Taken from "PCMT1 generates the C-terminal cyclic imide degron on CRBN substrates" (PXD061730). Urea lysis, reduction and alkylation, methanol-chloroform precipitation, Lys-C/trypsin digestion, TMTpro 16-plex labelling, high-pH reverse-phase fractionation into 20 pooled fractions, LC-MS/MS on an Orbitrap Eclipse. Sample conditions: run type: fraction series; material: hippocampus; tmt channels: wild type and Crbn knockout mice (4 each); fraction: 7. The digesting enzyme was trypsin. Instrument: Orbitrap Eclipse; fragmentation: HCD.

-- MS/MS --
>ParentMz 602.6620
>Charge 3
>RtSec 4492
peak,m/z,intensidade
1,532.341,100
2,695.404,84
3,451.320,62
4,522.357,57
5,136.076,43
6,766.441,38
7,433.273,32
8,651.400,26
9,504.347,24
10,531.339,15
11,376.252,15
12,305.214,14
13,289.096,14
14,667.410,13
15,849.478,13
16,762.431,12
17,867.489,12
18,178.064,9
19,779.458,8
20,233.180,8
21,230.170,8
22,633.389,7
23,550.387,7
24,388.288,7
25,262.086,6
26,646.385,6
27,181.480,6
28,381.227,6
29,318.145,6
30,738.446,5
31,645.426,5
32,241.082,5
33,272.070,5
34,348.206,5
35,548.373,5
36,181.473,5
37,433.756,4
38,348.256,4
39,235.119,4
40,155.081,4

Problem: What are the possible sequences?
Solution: [TMTpro]-AGVYATC[Carbamidomethyl]QEAK[TMTpro] (prob. 99%)

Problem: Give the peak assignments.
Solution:
532.341,b3
695.404,b4
451.320,y1
522.357,y2
136.076,imm Y
766.441,b5
433.273,b2
651.400,y3
504.347,a3
376.252,b1
305.214,cleaved tag
289.096,int(C[Carbamidomethyl]Q)
667.410,a4
849.478,b6-H2O
762.431,y4-NH3
867.489,b6
779.458,y4
633.389,y3-H2O
262.086,int(TC[Carbamidomethyl])
381.227,y4-H2O++
738.446,a5
348.256,a1

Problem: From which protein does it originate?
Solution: E3 ubiquitin-protein ligase UBR1 (Ubr1, O70481, Mus musculus), residues 273 to 283.

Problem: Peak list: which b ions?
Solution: b1, b2, b3, b4, b5 and b6.